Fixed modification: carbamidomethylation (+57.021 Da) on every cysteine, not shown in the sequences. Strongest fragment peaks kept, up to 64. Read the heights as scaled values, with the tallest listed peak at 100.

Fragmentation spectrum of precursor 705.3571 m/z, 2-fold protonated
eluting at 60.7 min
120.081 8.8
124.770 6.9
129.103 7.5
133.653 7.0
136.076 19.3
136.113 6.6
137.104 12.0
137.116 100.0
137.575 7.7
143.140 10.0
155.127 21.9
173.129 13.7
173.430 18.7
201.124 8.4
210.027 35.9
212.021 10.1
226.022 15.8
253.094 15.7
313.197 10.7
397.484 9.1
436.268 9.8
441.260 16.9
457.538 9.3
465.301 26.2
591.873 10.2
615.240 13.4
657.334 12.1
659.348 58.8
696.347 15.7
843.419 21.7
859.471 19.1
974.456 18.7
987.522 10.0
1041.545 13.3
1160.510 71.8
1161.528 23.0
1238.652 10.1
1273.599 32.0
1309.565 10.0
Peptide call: K(+8)LGEMWSEQSAK(+8) (99%)
Mods: a heavy SILAC label on K1 and a heavy SILAC label on K12; Formula: C48[13C]12H96N12[15N]4O20S; Calculated monoisotopic mass: 1408.6991 Da; Error: +0.4 ppm; Explained intensity: 44%; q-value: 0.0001
Assigned peaks:
- 137.116: y(1)-H2O
- 155.127: y(1)
- 313.197: y(3)
- 436.268: b(4)
- 441.260: y(4)
- 657.334: y(6)
- 696.347: precursor-H2O(2+)
- 843.419: y(7)
- 974.456: y(8)
- 1160.510: y(10)
- 1273.599: y(11)

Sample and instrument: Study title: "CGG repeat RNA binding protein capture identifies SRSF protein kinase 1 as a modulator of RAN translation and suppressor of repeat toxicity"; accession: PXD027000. Source species: Homo sapiens. The proteins were cleaved with trypsin. Data were collected with HCD fragmentation on Orbitrap Fusion.